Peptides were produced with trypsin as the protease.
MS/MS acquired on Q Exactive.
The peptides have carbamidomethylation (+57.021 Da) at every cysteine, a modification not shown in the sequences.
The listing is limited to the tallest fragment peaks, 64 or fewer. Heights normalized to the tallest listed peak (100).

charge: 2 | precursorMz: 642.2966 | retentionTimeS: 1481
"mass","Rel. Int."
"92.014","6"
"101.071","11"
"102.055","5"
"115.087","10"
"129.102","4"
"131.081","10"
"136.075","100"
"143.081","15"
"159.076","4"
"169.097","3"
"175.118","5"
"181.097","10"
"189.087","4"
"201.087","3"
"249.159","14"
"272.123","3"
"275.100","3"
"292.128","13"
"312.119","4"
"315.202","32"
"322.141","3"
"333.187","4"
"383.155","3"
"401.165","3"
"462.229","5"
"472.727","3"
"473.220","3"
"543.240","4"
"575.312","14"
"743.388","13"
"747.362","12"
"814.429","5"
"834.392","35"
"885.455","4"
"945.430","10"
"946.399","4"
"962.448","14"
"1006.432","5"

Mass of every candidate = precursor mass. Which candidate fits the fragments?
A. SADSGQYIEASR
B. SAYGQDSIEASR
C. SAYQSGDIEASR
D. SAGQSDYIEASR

C
Tally of matched b and y ions: 5 for A, 7 for B, 9 for C and 5 for D.

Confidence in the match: 99%
Peak assignments:
136.075: Imm-Y
834.392: y8
575.312: y5
962.448: y9
292.128: internal-YQ
747.362: y7
101.071: Imm-Q
131.081: a2
945.430: y9-NH3
102.055: Imm-E
175.118: y1
462.229: y4
333.187: y3
159.076: b2
201.087: internal-EA
322.141: b3
472.727: y9-H2O++
473.220: y9-NH3++